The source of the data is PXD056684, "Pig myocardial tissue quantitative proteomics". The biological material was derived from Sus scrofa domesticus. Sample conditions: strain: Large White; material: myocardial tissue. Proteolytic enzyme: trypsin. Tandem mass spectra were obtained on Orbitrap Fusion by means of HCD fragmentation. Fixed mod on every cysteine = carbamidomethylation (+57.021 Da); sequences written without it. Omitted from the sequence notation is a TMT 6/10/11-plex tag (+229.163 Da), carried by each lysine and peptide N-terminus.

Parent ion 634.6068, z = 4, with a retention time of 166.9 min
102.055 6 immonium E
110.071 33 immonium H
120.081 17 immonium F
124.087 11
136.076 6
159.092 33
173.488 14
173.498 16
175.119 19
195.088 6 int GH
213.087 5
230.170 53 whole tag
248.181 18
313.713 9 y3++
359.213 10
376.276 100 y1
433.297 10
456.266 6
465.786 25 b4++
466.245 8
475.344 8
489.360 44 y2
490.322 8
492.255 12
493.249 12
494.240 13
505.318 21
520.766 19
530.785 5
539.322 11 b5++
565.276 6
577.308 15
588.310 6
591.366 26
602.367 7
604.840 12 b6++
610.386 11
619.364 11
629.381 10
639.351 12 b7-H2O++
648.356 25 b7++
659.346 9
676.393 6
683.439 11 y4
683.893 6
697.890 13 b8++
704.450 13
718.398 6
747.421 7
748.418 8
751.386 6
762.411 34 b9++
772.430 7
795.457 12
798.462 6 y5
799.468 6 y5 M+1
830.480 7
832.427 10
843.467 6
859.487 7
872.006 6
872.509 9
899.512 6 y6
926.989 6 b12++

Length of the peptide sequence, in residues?
A total of 16 residues.

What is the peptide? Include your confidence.
DLKDFMSVELTDGHIK, 99%